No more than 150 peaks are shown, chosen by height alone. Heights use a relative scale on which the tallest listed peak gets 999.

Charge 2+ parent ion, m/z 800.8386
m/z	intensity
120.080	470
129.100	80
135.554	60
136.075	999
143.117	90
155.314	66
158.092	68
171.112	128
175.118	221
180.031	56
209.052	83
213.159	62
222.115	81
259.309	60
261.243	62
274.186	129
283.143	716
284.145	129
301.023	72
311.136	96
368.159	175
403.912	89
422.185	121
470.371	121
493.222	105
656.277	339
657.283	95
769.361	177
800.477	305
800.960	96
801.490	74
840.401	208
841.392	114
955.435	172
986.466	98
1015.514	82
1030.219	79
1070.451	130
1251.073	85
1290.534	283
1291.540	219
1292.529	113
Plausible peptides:
1) YFGYDDAIYASC[Carbamidomethyl]R	0.99
PTMs: carbamidomethylation on C12
Theoretical neutral mass: 1599.6664 Da
Explained intensity: 67%
Protein: Bifunctional Phosphomannomutase/phosphoglucomutase (manB, A0A0K2GFY5)
Organism: Nitrospira moscoviensis
What each peak is: 120.080 = imm F, 136.075 = imm Y, 158.092 = y1-NH3, 175.118 = y1, 283.143 = a2, 284.145 = a2 M+1, 311.136 = b2, 368.159 = b3, 422.185 = y3, 493.222 = y4, 656.277 = y5, 657.283 = y5 M+1, 769.361 = y6, 840.401 = y7, 955.435 = y8, 1070.451 = y9, 1290.534 = y11, 1291.540 = y11 M+1

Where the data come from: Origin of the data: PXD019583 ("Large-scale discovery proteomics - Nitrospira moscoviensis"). Taxon: Nitrospira moscoviensis. Recorded for this sample: run type: fraction series; strain: M-1; genome: NZ_CP011801.1; material: cells; medium: NOB mineral salts medium with nitrite; setting: membrane bioreactor, steady state; extract: soluble protein fraction, high pH reversed-phase fractionated; fraction: high pH fraction 8. Proteins were digested with trypsin. The mass spectrometer used for acquisition was Q Exactive.